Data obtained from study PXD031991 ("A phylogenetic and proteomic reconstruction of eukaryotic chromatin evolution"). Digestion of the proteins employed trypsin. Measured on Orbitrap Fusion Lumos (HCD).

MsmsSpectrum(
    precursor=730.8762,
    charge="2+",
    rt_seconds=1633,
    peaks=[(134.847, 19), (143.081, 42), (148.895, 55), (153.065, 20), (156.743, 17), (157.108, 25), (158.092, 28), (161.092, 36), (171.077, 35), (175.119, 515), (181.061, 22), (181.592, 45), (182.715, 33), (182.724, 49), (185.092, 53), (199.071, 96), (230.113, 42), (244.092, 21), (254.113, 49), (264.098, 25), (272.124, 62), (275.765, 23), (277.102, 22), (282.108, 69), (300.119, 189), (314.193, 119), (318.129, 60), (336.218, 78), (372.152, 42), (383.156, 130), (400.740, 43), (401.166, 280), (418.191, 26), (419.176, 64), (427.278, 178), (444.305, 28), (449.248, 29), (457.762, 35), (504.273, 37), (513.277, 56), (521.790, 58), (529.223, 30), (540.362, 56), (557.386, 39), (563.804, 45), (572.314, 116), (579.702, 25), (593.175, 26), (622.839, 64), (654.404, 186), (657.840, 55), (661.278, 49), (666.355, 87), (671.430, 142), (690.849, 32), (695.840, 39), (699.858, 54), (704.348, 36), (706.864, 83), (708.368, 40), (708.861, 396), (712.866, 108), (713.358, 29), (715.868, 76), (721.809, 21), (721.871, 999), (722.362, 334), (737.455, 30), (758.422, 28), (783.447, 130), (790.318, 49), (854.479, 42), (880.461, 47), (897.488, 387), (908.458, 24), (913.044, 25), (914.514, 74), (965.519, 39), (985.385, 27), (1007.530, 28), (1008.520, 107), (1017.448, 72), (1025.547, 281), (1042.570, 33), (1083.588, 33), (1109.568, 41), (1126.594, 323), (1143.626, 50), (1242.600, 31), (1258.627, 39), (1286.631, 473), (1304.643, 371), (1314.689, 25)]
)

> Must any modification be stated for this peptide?
Yes (acetylation on the N-terminus).

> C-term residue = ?
Arginine, symbol R.

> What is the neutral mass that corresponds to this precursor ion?
Applying (m/z − 1.00728) × 2 yields 1459.738 Da.

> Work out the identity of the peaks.
721.871 p-H2O++, 175.119 y1, 1286.631 b11, 897.488 y7-NH3, 722.362 p-NH3++, 1126.594 y9-NH3, 1025.547 y8-NH3, 401.166 b4-H2O, 300.119 b3-H2O, 654.404 y5-NH3, 427.278 y3-NH3, 671.430 y5, 783.447 y6-NH3, 314.193 y2-NH3, 572.314 y9++, 199.071 b2-H2O, 666.355 y11++, 914.514 y7, 1017.448 b9, 419.176 b4, 622.839 y10++, 318.129 b3, 521.790 y8++, 513.277 y8-NH3++, 540.362 y4-NH3, 657.840 y11-NH3++, 1143.626 y9, 790.318 b7, 661.278 b6, 563.804 y9-NH3++, 400.740 y6++, 230.113 TQ internal, 372.152 QNE internal, 557.386 y4, 457.762 y7++, 1042.570 y8, 529.223 b5-H2O, 449.248 y7-NH3++, 158.092 y1-NH3, 444.305 y3, 418.191 STTQ internal, 157.108 y1-H2O, 244.092 NE internal

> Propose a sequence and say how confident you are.
(ac)-SSTTQNENILRR
Match confidence: 99%

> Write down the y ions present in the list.
y1, y3, y4, y5, y6, y7, y8, y9, y10 and y11.